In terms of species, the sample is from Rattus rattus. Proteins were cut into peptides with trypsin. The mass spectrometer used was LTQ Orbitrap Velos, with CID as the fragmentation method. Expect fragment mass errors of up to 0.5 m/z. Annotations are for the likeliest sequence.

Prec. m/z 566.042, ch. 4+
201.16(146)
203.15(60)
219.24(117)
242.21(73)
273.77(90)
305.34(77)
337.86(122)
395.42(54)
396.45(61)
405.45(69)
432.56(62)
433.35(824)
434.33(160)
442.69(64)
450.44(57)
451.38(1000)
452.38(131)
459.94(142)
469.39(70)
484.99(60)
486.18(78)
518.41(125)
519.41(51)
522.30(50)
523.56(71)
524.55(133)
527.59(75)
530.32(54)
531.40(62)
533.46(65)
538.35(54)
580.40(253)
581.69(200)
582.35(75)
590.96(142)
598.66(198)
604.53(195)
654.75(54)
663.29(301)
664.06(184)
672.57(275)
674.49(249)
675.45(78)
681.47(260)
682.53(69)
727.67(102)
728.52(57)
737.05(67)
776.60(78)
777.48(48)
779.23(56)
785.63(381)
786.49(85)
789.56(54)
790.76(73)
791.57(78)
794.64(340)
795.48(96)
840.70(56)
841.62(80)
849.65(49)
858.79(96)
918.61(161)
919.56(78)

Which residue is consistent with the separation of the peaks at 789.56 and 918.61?
Spacing 129.05 -> glutamate (E), residue mass 129.04.

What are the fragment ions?
451.38 y(1) | 580.40 y(2) | 681.47 y(3) | 533.46 y(6)^2 | 590.96 y(7)^2 | 672.57 y(8)^2 | 737.05 y(9)^2 | 794.64 y(10)^2 | 858.79 y(11)^2 | 433.35 b(1) | 273.77 b(2)^2 | 674.49 b(3) | 337.86 b(3)^2 | 789.56 b(4) | 918.61 b(5) | 459.94 b(5)^2 | 663.29 b(8)^2 | 841.62 b(11)^2 | 524.55 y(6)-H2O^2 | 785.63 y(10)-H2O^2 | 518.41 a(2) | 452.38 y(1)+i | 675.45 b(3)+i | 682.53 y(3)+i

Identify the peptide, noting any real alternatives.
(+304.21)-QLQDEYDQQQTEK(+304.21) (very high, 99%)

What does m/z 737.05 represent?
The peak at m/z 737.05 is the ion y(9)^2, which here means the last 9 residues (EYDQQQTEK), charge 2+.

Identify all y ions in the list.
y1, y2, y3, y6, y7, y8, y9, y10 and y11.